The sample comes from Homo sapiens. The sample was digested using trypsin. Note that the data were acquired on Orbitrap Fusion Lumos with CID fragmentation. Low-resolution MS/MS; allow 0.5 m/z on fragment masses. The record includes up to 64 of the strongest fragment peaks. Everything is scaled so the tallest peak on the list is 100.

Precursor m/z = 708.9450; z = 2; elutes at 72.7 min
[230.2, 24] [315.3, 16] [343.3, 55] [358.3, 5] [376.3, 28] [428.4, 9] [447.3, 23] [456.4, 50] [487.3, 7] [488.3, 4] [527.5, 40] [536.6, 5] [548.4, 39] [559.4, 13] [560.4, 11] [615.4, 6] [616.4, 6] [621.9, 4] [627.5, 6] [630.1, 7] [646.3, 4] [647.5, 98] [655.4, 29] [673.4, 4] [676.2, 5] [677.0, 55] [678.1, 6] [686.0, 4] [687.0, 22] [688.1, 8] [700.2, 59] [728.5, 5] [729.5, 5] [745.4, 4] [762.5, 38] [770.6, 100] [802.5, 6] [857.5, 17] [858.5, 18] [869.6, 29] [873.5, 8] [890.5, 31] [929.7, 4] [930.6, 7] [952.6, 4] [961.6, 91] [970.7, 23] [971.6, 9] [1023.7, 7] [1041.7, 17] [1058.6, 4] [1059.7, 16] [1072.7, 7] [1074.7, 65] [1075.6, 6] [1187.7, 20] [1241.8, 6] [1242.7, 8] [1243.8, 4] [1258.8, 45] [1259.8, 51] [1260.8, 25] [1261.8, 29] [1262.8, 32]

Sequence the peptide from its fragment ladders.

The precursor sits at m/z 708.9450 with charge 2+, so the neutral mass is 1415.875 Da.

y ladder (C-terminus first), start = water + proton (19.018):
y1 376.3: +357.3 = K(+229.16)
y2 447.3: +71.0 = A
y3 548.4: +101.1 = T
y4 647.5: +99.1 = V
y5 762.5: +115.0 = D
y6 890.5: +128.0 = Q
y7 961.6: +71.1 = A
y8 1074.7: +113.1 = L/I
Taking the last y ion from MH+ leaves 342.2 = L/I with the terminal +229.16

Here is the b series, read from the N-terminus and starting from a proton (1.007):
b1 343.3: +342.3 = L/I with the terminal +229.16
b2 456.4: +113.1 = L/I
b3 527.5: +71.1 = A
b4 655.4: +127.9 = Q
b5 770.6: +115.2 = D
b6 869.6: +99.0 = V
b7 970.7: +101.1 = T
b8 1041.7: +71.0 = A
Last b ion to whole peptide (MH+, less water): 357.2 = K(+229.16)

Assigned peptide (tmt)-LIAQDVTAK(tmt), theoretical mass 1415.875 Da. Note that the steps do not separate L from I.

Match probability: 99%
Assigned peaks: 376.3 y1+, 447.3 y2+, 548.4 y3+, 647.5 y4+, 762.5 y5+, 890.5 y6+, 961.6 y7+, 1074.7 y8+, 343.3 b1+, 456.4 b2+, 527.5 b3+, 655.4 b4+, 770.6 b5+, 869.6 b6+, 970.7 b7+, 1041.7 b8+, 358.3 y1-H2O+, 745.4 y5-NH3+, 873.5 y6-NH3+, 952.6 b7-H2O+, 1023.7 b8-H2O+, 315.3 a1+, 428.4 a2+, 627.5 a4+, 700.2 prec-H2O++, 971.6 b7+ iso1, 1075.6 y8+ iso1